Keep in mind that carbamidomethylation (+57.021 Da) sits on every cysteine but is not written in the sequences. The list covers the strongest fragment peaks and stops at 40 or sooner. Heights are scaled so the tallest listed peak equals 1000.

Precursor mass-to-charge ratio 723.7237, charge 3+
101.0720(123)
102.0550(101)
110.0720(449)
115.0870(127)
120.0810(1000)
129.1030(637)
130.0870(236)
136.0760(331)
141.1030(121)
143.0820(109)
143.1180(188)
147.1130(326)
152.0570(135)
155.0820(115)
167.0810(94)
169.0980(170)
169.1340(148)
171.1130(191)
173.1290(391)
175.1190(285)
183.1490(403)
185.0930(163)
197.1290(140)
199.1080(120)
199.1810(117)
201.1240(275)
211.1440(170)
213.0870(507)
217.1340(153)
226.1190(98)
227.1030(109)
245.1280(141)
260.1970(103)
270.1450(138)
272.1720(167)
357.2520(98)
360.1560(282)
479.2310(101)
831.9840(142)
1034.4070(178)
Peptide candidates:
- FPDFPTDQAIIRPLSNPIK [very likely, 90%]
Cleavages seen: 6 of 18
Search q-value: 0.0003
Protein match: dihydroxy-acid dehydratase (NCU04579, Q1K658)
Position in protein: 393-411
Protein's organism: Neurospora crassa
Observed mass: 2168.149 Da
Fragment annotation:
101.0720(123) = immonium Q
102.0550(101) = unassigned
110.0720(449) = unassigned
115.0870(127) = unassigned
120.0810(1000) = immonium F
129.1030(637) = y1-H2O
130.0870(236) = y1-NH3
136.0760(331) = unassigned
141.1030(121) = unassigned
143.0820(109) = unassigned
143.1180(188) = unassigned
147.1130(326) = y1
152.0570(135) = unassigned
155.0820(115) = unassigned
167.0810(94) = unassigned
169.0980(170) = unassigned
169.1340(148) = unassigned
171.1130(191) = unassigned
173.1290(391) = unassigned
175.1190(285) = unassigned
183.1490(403) = unassigned
185.0930(163) = unassigned
197.1290(140) = unassigned
199.1080(120) = unassigned
199.1810(117) = unassigned
201.1240(275) = unassigned
211.1440(170) = unassigned
213.0870(507) = unassigned
217.1340(153) = a2
226.1190(98) = unassigned
227.1030(109) = unassigned
245.1280(141) = b2
260.1970(103) = y2
270.1450(138) = unassigned
272.1720(167) = unassigned
357.2520(98) = y3
360.1560(282) = b3
479.2310(101) = unassigned
831.9840(142) = y15 2+
1034.4070(178) = unassigned

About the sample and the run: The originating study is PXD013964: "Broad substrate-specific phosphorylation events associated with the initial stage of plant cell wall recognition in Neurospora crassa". Source organism: Neurospora crassa. Digestion protease: trypsin. Tandem mass spectra were obtained on Q Exactive.